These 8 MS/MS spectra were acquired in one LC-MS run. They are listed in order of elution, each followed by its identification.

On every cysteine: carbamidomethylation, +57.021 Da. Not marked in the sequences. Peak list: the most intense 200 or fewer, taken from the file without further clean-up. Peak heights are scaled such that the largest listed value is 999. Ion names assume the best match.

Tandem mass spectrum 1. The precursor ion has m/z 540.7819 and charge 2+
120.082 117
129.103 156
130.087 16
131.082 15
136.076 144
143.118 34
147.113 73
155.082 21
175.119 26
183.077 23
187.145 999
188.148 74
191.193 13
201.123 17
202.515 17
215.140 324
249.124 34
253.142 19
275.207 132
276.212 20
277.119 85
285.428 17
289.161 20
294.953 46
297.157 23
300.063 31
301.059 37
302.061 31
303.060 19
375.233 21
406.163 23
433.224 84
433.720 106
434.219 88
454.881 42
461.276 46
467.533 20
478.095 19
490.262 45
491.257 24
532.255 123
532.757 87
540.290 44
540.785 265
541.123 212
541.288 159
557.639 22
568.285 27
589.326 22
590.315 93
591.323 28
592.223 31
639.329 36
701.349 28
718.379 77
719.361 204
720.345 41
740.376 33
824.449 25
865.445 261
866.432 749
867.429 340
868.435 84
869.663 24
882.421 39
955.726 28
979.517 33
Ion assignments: 120.082 [immonium F]; 129.103 [y1-18]; 130.087 [y1-17]; 147.113 [y1]; 187.145 [a2]; 188.148 [a2 isotope]; 215.140 [b2]; 249.124 [internal-FE-28]; 275.207 [y2]; 276.212 [y2 isotope]; 277.119 [internal-FE]; 406.163 [internal-FEE]; 433.720 [y7(2+)]; 434.219 [y7(2+) isotope]; 461.276 [y4]; 490.262 [y8(2+)]; 491.257 [b4]; 540.785 [precursor(2+)]; 541.288 [precursor(2+) isotope]; 590.315 [y5]; 591.323 [y5 isotope]; 701.349 [y6-18]; 719.361 [y6]; 866.432 [y7]; 867.429 [y7 isotope]; 868.435 [y7 2nd isotope]; 979.517 [y8]
Putative peptide: TLFEEAN(deam)KK [0.99]

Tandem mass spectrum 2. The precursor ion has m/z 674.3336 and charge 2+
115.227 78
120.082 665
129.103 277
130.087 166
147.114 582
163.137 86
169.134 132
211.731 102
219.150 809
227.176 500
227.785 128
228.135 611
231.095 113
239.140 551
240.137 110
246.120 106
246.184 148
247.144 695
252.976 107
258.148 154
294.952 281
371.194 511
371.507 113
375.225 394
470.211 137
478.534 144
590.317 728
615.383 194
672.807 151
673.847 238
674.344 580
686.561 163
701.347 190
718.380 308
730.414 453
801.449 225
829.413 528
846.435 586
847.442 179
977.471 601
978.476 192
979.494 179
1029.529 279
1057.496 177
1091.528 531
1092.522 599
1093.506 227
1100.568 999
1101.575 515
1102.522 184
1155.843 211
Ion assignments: 129.103 [y1-18]; 130.087 [y1-17]; 147.114 [y1]; 239.140 [b2-18]; 258.148 [y2-18]; 371.194 [b3]; 375.225 [y3]; 590.317 [y5]; 701.347 [y6-17]; 718.380 [y6]; 829.413 [y7-17]; 846.435 [y7]; 847.442 [y7 isotope]; 977.471 [y8]; 978.476 [y8 isotope]; 1091.528 [y9]; 1092.522 [y9 isotope]
Putative peptide: (ac)-TINMQQSQVEK [0.99]

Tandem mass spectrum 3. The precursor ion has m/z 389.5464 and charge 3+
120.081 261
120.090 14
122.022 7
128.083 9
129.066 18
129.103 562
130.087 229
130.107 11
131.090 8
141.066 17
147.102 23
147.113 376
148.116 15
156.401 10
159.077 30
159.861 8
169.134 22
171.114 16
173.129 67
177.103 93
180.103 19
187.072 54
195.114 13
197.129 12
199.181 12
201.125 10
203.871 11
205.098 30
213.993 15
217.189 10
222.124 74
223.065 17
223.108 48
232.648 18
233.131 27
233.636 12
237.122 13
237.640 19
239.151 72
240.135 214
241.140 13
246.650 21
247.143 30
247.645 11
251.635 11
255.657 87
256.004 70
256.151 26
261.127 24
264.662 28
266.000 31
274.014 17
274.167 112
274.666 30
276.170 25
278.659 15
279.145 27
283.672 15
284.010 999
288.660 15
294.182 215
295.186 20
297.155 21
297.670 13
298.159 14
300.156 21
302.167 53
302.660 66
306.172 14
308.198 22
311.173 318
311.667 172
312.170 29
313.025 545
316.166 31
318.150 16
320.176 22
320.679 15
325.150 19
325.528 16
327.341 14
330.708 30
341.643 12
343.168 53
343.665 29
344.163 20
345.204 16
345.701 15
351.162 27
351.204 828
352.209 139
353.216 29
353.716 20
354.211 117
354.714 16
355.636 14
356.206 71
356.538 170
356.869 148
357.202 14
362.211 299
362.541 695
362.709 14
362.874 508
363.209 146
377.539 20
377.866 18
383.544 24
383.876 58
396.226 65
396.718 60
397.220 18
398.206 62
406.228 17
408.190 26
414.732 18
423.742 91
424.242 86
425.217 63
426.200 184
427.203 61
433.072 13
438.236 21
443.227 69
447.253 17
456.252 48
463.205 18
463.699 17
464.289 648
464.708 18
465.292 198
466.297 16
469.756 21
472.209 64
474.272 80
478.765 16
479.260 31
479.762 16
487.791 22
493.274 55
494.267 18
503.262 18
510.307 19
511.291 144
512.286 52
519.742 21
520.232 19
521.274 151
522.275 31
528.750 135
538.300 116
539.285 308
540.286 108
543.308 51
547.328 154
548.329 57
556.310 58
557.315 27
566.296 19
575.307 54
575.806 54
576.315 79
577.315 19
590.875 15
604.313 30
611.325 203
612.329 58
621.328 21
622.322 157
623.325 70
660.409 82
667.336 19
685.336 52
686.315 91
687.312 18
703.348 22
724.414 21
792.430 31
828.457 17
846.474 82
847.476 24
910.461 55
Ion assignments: 120.081 [immonium F]; 129.103 [y1-18]; 130.087 [y1-17]; 130.107 [y1-18 isotope]; 131.090 [y1-17 isotope]; 147.113 [y1]; 148.116 [y1 isotope]; 232.648 [y4(2+)]; 239.151 [b2-18]; 240.135 [b2-17]; 241.140 [b2-17 isotope]; 276.170 [y2-18]; 278.659 [b5(2+)]; 294.182 [y2]; 295.186 [y2 isotope]; 297.155 [b3-17]; 300.156 [internal-GEL]; 318.150 [internal-M(ox)IG]; 343.665 [b6-17(2+)]; 344.163 [b6-17(2+) isotope]; 351.204 [y3]; 352.209 [y3 isotope]; 353.216 [y3 2nd isotope]; 383.544 [precursor-18(3+)]; 383.876 [precursor-17(3+)]; 425.217 [b4-18]; 426.200 [b4-17]; 427.203 [b4-17 isotope]; 443.227 [b4]; 464.289 [y4]; 465.292 [y4 isotope]; 466.297 [y4 2nd isotope]; 538.300 [b5-18]; 539.285 [b5-17]; 540.286 [b5-17 isotope]; 547.328 [y5-64]; 548.329 [y5-64 isotope]; 556.310 [b5]; 557.315 [b5 isotope]; 611.325 [y5]; 612.329 [y5 isotope]; 660.409 [y6-64]; 685.336 [b6-18]; 686.315 [b6-17]; 703.348 [b6]; 724.414 [y6]; 846.474 [y8-64]; 847.476 [y8-64 isotope]
Putative peptide: QKGELM(ox)IGFK [0.99]

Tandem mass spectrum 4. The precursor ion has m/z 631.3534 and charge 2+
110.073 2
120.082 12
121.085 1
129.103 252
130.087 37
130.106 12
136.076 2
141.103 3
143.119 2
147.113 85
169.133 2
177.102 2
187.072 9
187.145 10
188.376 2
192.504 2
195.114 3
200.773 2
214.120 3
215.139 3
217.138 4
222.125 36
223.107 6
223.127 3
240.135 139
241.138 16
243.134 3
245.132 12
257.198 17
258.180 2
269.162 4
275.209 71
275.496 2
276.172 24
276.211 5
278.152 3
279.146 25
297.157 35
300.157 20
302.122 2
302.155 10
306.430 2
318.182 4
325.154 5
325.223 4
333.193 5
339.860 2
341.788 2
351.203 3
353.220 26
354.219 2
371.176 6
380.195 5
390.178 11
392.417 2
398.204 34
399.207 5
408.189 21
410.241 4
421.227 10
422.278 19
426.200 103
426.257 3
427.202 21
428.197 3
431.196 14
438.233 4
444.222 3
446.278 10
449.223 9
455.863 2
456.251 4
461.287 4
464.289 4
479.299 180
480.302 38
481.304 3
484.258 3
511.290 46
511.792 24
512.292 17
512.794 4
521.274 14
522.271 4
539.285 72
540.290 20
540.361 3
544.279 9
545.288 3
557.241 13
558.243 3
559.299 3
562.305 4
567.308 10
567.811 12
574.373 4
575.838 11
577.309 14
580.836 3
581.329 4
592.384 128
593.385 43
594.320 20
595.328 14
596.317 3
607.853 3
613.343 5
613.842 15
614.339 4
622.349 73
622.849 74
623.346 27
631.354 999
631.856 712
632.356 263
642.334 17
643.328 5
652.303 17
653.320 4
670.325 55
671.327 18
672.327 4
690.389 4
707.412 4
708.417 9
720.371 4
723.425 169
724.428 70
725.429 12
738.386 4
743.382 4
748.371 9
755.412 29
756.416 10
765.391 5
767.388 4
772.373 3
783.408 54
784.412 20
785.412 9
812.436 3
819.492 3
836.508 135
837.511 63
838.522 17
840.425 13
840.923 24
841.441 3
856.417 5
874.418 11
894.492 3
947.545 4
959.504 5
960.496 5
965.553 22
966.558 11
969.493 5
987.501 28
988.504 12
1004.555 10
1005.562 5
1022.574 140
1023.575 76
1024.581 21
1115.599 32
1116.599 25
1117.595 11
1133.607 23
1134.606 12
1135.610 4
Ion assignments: 120.082 [immonium F]; 121.085 [immonium F isotope]; 129.103 [y1-18]; 130.087 [y1-17]; 130.106 [y1-18 isotope]; 147.113 [y1]; 187.072 [internal-GE]; 215.139 [internal-EL-28]; 217.138 [internal-LM-28]; 222.125 [b2-18]; 223.107 [b2-17]; 223.127 [b2-18 isotope]; 240.135 [b2]; 241.138 [b2 isotope]; 243.134 [internal-EL]; 245.132 [internal-LM]; 257.198 [y2-18]; 258.180 [y2-17]; 269.162 [a3]; 275.209 [y2]; 276.172 [internal-FK]; 276.211 [y2 isotope]; 279.146 [b3-18]; 297.157 [b3]; 300.157 [internal-GEL]; 302.155 [internal-MIG]; 318.182 [internal-IGF]; 333.193 [internal-GFK]; 398.204 [a4]; 399.207 [a4 isotope]; 408.189 [b4-18]; 410.241 [y7-17(2+)]; 422.278 [y3]; 426.200 [b4]; 427.202 [b4 isotope]; 431.196 [internal-GELM]; 446.278 [internal-IGFK]; 449.223 [internal-MIGF]; 461.287 [y4-18]; 479.299 [y4]; 480.302 [y4 isotope]; 481.304 [y4 2nd isotope]; 511.290 [a5]; 512.292 [a5 isotope]; 521.274 [b5-18]; 539.285 [b5]; 540.290 [b5 isotope]; 575.838 [y10(2+)]; 592.384 [y5]; 593.385 [y5 isotope]; 622.349 [precursor-18(2+)]; 622.849 [precursor-18(2+) isotope]; 623.346 [precursor-18(2+) 2nd isotope]; 631.354 [precursor(2+)]; 631.856 [precursor(2+) isotope]; 632.356 [precursor(2+) 2nd isotope]; 642.334 [a6]; 670.325 [b6]; 671.327 [b6 isotope]; 672.327 [b6 2nd isotope]; 723.425 [y6]; 724.428 [y6 isotope]; 725.429 [y6 2nd isotope]; 755.412 [a7]; 756.416 [a7 isotope]; 783.408 [b7]; 784.412 [b7 isotope]; 785.412 [b7 2nd isotope]; 812.436 [a8]; 836.508 [y7]; 837.511 [y7 isotope]; 838.522 [y7 2nd isotope]; 840.425 [b8]; 947.545 [y8-18]; 959.504 [a9]; 965.553 [y8]; 966.558 [y8 isotope]; 969.493 [b9-18]; 987.501 [b9]; 988.504 [b9 isotope]; 1004.555 [y9-18]; 1005.562 [y9-18 isotope]; 1022.574 [y9]; 1023.575 [y9 isotope]; 1024.581 [y9 2nd isotope]; 1115.599 [b10]; 1116.599 [b10 isotope]; 1117.595 [b10 2nd isotope]
Putative peptide: (pyro)-QKGELMIGFKK [0.99]

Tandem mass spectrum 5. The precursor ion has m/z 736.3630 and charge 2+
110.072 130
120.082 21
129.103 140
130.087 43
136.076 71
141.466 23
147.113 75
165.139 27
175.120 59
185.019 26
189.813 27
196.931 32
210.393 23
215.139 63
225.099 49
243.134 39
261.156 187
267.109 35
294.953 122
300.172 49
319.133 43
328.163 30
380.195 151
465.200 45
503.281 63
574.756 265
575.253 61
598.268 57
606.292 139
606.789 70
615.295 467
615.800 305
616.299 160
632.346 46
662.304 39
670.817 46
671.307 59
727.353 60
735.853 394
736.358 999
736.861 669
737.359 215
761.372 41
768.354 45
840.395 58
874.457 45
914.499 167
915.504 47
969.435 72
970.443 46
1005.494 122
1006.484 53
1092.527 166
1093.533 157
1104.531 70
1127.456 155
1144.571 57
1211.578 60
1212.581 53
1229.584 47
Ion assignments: 110.072 [immonium H]; 129.103 [y1-18]; 130.087 [y1-17]; 147.113 [y1]; 215.139 [a2]; 225.099 [internal-HS]; 243.134 [b2]; 261.156 [y2]; 267.109 [internal-EH]; 380.195 [b3]; 503.281 [y4]; 598.268 [b5]; 606.292 [b10(2+)]; 606.789 [b10(2+) isotope]; 615.295 [y10(2+)]; 615.800 [y10(2+) isotope]; 616.299 [y10(2+) 2nd isotope]; 670.817 [y11-18(2+)]; 671.307 [y11-17(2+)]; 727.353 [precursor-18(2+)]; 736.358 [precursor(2+)]; 736.861 [precursor(2+) isotope]; 737.359 [precursor(2+) 2nd isotope]; 761.372 [y6]; 840.395 [b7]; 874.457 [y7]; 969.435 [b8]; 970.443 [b8 isotope]; 1005.494 [y8]; 1092.527 [y9]; 1093.533 [y9 isotope]; 1211.578 [b10]; 1212.581 [b10 isotope]; 1229.584 [y10]
Putative peptide: IEHSMLEELENK [0.99]

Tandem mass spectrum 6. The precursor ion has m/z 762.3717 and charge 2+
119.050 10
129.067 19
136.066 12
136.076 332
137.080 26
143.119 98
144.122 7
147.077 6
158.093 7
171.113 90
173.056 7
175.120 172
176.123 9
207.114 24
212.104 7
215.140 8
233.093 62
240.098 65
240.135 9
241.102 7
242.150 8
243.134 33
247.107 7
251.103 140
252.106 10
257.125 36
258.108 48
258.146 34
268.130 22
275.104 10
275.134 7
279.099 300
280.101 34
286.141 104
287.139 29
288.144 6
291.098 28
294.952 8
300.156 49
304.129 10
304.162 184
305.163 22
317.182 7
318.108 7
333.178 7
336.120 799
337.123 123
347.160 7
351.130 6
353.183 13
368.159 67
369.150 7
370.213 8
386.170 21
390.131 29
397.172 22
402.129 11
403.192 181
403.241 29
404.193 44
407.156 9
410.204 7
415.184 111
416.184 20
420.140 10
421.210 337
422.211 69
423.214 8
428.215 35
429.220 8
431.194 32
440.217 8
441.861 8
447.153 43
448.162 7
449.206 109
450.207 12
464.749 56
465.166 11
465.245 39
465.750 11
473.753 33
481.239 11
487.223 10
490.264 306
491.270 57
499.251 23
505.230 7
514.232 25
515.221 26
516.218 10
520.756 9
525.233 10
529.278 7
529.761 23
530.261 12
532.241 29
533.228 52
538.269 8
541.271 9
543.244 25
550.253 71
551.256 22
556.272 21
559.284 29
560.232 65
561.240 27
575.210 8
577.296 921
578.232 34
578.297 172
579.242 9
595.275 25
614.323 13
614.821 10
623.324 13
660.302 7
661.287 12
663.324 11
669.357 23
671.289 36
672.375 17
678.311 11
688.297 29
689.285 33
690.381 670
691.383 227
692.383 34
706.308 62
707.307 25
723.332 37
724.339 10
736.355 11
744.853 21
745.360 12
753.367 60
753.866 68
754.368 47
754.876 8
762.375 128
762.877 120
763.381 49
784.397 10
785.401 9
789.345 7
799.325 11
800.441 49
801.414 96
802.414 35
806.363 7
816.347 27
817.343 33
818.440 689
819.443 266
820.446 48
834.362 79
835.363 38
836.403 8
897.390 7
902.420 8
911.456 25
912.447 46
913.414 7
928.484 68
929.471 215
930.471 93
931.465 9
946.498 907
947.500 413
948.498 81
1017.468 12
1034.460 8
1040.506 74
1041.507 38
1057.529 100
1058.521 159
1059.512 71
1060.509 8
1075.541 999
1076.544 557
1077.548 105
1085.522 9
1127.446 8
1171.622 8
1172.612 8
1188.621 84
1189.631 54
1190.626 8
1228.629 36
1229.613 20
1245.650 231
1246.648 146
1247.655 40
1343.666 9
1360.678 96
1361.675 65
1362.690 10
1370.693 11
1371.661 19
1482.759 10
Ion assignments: 136.076 [immonium Y]; 137.080 [immonium Y isotope]; 143.119 [internal-GL-28]; 144.122 [internal-GL-28 isotope]; 158.093 [y1-17]; 171.113 [internal-GL]; 173.056 [internal-DG]; 175.120 [y1]; 176.123 [y1 isotope]; 215.140 [internal-LQ(deam)-28]; 242.150 [internal-QL]; 243.134 [internal-LQ(deam)]; 251.103 [a2]; 252.106 [a2 isotope]; 257.125 [internal-QQ]; 258.108 [internal-Q(deam)Q]; 279.099 [b2]; 280.101 [b2 isotope]; 286.141 [internal-DGL]; 287.139 [y2-17]; 288.144 [y2-17 isotope]; 300.156 [internal-GLQ(deam)]; 304.162 [y2]; 305.163 [y2 isotope]; 318.108 [b3-18]; 336.120 [b3]; 337.123 [b3 isotope]; 370.213 [internal-QQL]; 386.170 [internal-Q(deam)QQ]; 415.184 [internal-DGLQ(deam)]; 416.184 [internal-DGLQ(deam) isotope]; 421.210 [a4]; 422.211 [a4 isotope]; 423.214 [a4 2nd isotope]; 428.215 [internal-GLQ(deam)Q]; 429.220 [internal-GLQ(deam)Q isotope]; 431.194 [b4-18]; 449.206 [b4]; 450.207 [b4 isotope]; 464.749 [y8-18(2+)]; 473.753 [y8(2+)]; 490.264 [y4]; 491.270 [y4 isotope]; 499.251 [internal-LQ(deam)QQ]; 529.761 [y9-17(2+)]; 530.261 [y9-17(2+) isotope]; 538.269 [y9(2+)]; 559.284 [y5-18]; 560.232 [b5-18]; 561.240 [b5-18 isotope]; 577.296 [y5]; 578.297 [y5 isotope]; 614.323 [y11-18(2+)]; 614.821 [y11-18(2+) isotope]; 623.324 [y11(2+)]; 672.375 [y6-18]; 678.311 [a6]; 688.297 [b6-18]; 689.285 [b6-17]; 690.381 [y6]; 691.383 [y6 isotope]; 692.383 [y6 2nd isotope]; 706.308 [b6]; 707.307 [b6 isotope]; 753.367 [precursor-18(2+)]; 753.866 [precursor-17(2+)]; 754.368 [precursor-17(2+) isotope]; 754.876 [precursor-17(2+) 2nd isotope]; 762.375 [precursor(2+)]; 762.877 [precursor(2+) isotope]; 763.381 [precursor(2+) 2nd isotope]; 801.414 [y7-17]; 802.414 [y7-17 isotope]; 816.347 [b7-18]; 817.343 [b7-17]; 818.440 [y7]; 819.443 [y7 isotope]; 820.446 [y7 2nd isotope]; 834.362 [b7]; 835.363 [b7 isotope]; 928.484 [y8-18]; 929.471 [y8-17]; 930.471 [y8-17 isotope]; 946.498 [y8]; 947.500 [y8 isotope]; 948.498 [y8 2nd isotope]; 1057.529 [y9-18]; 1058.521 [y9-17]; 1075.541 [y9]; 1076.544 [y9 isotope]; 1077.548 [y9 2nd isotope]; 1188.621 [y10]; 1189.631 [y10 isotope]; 1190.626 [y10 2nd isotope]; 1228.629 [y11-17]; 1245.650 [y11]; 1246.648 [y11 isotope]; 1247.655 [y11 2nd isotope]; 1360.678 [y12]; 1361.675 [y12 isotope]
Putative peptide: YDGLQ(deam)QQLSSVER [0.99]

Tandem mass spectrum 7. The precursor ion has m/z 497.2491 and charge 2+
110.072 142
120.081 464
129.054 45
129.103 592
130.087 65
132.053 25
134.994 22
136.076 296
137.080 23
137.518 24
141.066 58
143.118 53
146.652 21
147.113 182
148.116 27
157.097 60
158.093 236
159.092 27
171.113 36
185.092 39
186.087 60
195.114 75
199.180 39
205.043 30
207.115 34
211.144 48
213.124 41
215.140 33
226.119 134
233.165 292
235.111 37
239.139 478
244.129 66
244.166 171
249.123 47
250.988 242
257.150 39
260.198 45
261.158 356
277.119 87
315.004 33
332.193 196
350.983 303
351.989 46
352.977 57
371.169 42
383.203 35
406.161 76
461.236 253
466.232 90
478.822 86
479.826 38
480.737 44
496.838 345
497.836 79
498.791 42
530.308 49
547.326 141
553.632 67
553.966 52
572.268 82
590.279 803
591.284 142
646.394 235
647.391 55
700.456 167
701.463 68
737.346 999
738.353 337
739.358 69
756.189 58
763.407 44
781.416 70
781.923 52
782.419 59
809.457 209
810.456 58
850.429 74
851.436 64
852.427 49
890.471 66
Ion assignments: 120.081 [immonium F]; 129.103 [y1-18]; 130.087 [y1-17]; 147.113 [y1]; 148.116 [y1 isotope]; 158.093 [internal-AN-28]; 186.087 [internal-AN]; 239.139 [b2-18]; 244.129 [y2-17]; 249.123 [internal-FE-28]; 257.150 [b2]; 261.158 [y2]; 277.119 [internal-FE]; 332.193 [y3]; 406.161 [internal-FEE]; 461.236 [y4]; 572.268 [y5-18]; 590.279 [y5]; 591.284 [y5 isotope]; 737.346 [y6]; 738.353 [y6 isotope]; 739.358 [y6 2nd isotope]; 850.429 [y7]; 851.436 [y7 isotope]
Putative peptide: (ac)-TLFEEANK [0.99]

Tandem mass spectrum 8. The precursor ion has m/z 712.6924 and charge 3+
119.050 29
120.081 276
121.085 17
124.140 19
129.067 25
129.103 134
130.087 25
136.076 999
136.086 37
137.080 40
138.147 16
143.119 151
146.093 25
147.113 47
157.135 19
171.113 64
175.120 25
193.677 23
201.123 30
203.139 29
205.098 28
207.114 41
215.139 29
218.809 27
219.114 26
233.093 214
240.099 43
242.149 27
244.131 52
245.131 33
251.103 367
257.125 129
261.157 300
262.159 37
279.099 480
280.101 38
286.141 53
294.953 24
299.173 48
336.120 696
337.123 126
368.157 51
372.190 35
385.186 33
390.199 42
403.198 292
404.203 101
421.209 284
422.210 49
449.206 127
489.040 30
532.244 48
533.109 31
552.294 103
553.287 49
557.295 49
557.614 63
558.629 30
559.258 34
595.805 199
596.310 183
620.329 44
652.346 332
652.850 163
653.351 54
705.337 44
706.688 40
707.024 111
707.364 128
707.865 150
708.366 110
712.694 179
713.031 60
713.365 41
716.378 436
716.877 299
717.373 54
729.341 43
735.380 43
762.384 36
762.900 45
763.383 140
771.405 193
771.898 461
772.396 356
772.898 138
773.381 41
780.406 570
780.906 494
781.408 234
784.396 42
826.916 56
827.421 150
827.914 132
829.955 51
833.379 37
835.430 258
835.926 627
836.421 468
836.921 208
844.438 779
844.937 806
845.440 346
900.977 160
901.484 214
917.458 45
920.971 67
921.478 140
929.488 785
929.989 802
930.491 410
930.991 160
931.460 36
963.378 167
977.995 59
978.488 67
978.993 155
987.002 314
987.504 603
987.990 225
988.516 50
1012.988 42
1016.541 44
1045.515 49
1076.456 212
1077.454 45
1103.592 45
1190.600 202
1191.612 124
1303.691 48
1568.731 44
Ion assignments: 129.103 [y1-18]; 130.087 [y1-17]; 136.076 [immonium Y]; 137.080 [immonium Y isotope]; 143.119 [internal-GL-28]; 147.113 [y1]; 171.113 [internal-GL]; 201.123 [internal-LS]; 242.149 [internal-LQ]; 244.131 [y2-17]; 251.103 [a2]; 257.125 [internal-QQ]; 261.157 [y2]; 262.159 [y2 isotope]; 279.099 [b2]; 280.101 [b2 isotope]; 286.141 [internal-DGL]; 299.173 [internal-GLQ]; 336.120 [b3]; 337.123 [b3 isotope]; 372.190 [y3-18]; 385.186 [internal-QQQ]; 390.199 [y3]; 421.209 [a4]; 422.210 [a4 isotope]; 449.206 [b4]; 552.294 [y9(2+)]; 559.258 [b5-18]; 595.805 [y10(2+)]; 596.310 [y10(2+) isotope]; 652.346 [y11(2+)]; 652.850 [y11(2+) isotope]; 653.351 [y11(2+) 2nd isotope]; 706.688 [precursor-18(3+)]; 707.865 [y12-17(2+)]; 708.366 [y12-17(2+) isotope]; 712.694 [precursor(3+)]; 713.031 [precursor(3+) isotope]; 713.365 [precursor(3+) 2nd isotope]; 716.378 [y12(2+)]; 716.877 [y12(2+) isotope]; 717.373 [y12(2+) 2nd isotope]; 771.405 [y6-17]; 771.898 [y13-17(2+)]; 772.396 [y13-17(2+) isotope]; 772.898 [y13-17(2+) 2nd isotope]; 780.406 [y13(2+)]; 780.906 [y13(2+) isotope]; 781.408 [y13(2+) 2nd isotope]; 833.379 [b7]; 835.430 [y14-18(2+)]; 835.926 [y14-17(2+)]; 836.421 [y14-17(2+) isotope]; 836.921 [y14-17(2+) 2nd isotope]; 844.438 [y14(2+)]; 844.937 [y14(2+) isotope]; 845.440 [y14(2+) 2nd isotope]; 900.977 [y15(2+)]; 901.484 [y15(2+) isotope]; 920.971 [y16-17(2+)]; 921.478 [y16-17(2+) isotope]; 929.488 [y16(2+)]; 929.989 [y16(2+) isotope]; 930.491 [y16(2+) 2nd isotope]; 930.991 [y16(2+) 3rd isotope]; 977.995 [y17-18(2+)]; 978.488 [y17-18(2+) isotope]; 978.993 [y17-18(2+) 2nd isotope]; 987.002 [y17(2+)]; 987.504 [y17(2+) isotope]; 1016.541 [y8]; 1190.600 [y10]; 1191.612 [y10 isotope]; 1303.691 [y11]
Putative peptide: YDGLQQQLSSVERELENK [0.99]

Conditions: The biological source of the sample is Homo sapiens. Proteins were digested with trypsin. Acquired with HCD fragmentation.